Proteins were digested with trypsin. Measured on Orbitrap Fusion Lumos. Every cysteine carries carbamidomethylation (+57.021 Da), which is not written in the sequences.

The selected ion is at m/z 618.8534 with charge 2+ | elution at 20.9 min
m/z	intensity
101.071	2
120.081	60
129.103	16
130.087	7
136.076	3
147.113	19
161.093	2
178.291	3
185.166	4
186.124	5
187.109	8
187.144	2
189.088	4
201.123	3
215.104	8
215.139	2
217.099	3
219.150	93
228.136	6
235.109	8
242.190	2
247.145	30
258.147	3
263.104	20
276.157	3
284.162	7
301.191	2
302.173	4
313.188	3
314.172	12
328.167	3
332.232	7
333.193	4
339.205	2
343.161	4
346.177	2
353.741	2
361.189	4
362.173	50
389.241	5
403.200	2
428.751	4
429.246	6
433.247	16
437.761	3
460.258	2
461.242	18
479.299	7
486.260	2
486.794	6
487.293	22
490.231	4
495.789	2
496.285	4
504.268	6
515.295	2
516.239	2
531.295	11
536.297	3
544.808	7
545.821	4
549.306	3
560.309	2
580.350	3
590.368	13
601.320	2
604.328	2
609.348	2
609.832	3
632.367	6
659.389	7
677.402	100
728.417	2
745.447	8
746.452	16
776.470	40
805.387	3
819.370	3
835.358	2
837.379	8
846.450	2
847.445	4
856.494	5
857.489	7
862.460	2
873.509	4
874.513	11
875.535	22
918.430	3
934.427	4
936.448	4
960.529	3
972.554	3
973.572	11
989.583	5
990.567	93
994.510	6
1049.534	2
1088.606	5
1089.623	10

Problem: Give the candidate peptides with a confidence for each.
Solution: FVN[Deamidated]VVPTFGKK
Confidence: 0.99

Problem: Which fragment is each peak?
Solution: 677.402 y6 | 990.567 y9 | 219.150 a2 | 120.081 imm. F | 362.173 b3 | 776.470 y7 | 247.145 b2 | 875.535 y8 | 147.113 y1 | 461.242 b4 | 129.103 y1-18 | 433.247 a4 | 314.172 internal VN[Deamidated]V | 531.295 internal PTFGK | 187.109 internal VN[Deamidated]-28 | 215.104 internal VN[Deamidated] | 130.087 y1-17 | 479.299 y4 | 332.232 y3 | 659.389 y6-18 | 186.124 internal GK | 333.193 internal FGK | 972.554 y9-18 | 328.167 internal PTF-18 | 580.350 y5 | 403.200 internal PTFG | 495.789 y9^2 | 346.177 internal PTF | 560.309 b5 | 339.205 y6^2

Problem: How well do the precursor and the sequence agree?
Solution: Calc. m/z 618.8530, error +0.7 ppm.

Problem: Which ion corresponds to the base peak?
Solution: At m/z 677.402: y6, corresponding to the last 6 residues (PTFGKK), charge 1+.

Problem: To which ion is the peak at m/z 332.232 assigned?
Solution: For m/z 332.232, the assignment is y3: the last 3 residues (GKK), charge 1+.

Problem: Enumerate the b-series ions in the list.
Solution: b2, b3, b4 and b5.